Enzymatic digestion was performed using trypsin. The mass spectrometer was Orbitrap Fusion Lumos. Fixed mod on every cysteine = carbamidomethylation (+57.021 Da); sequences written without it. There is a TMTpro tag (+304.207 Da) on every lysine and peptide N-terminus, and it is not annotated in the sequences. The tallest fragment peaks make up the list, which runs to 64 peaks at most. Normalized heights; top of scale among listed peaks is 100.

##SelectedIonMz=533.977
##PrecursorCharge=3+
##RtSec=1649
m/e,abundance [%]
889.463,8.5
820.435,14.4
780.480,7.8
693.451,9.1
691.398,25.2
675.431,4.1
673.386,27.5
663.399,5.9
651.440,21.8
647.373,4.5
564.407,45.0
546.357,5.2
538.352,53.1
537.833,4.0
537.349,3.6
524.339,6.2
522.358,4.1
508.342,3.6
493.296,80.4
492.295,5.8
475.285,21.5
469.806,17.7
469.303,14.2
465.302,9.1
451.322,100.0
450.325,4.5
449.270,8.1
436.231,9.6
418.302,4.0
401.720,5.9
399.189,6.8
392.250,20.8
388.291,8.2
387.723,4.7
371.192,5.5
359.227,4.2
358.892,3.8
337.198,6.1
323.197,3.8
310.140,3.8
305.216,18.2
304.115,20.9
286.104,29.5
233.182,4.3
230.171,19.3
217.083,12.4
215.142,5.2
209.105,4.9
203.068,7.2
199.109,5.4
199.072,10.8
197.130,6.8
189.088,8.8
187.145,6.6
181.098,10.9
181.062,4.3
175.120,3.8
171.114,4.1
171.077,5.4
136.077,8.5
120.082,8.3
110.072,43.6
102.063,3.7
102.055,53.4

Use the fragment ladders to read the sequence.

Precursor neutral mass is 1598.909 Da (m/z 533.977, charge state 3+).

For the y series, read from the C-terminus and start from water plus a proton (19.018):
y1 451.322: +432.304 = K(+304.21)
y2 564.407: +113.085 = L/I
y3 693.451: +129.044 = E
y4 780.480: +87.029 = S
Last y ion to MH+: 819.44 = a stretch that the mass alone does not identify

The b ions, taken from the N-terminus, build up from a proton (1.007):
b1 392.250: +391.243 = S with the terminal +304.21
b2 493.296: +101.046 = T
b4 691.398: +198.102 = a gap consistent with P + T
b5 820.435: +129.037 = E

Combined: ST{198.102}ESELK. These steps give only the mass of each gap. Read L as L or I.

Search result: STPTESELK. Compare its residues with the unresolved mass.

PT weighs 198.100, for the gap of 198.102.
Whole peptide: calculated 1598.901 Da, measured 1598.909.

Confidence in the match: confident
Identified fragments:
102.055,imm. E
171.114,int. TP-28
181.098,int. TP-18
189.088,int. ES-28
199.072,int. ES-18
199.109,int. TP
217.083,int. ES
305.216,whole tag
392.250,b1
451.322,y1
465.302,a2
475.285,b2-18
493.296,b2
564.407,y2
663.399,a4
673.386,b4-18
691.398,b4
693.451,y3
780.480,y4
820.435,b5
889.463,b6-18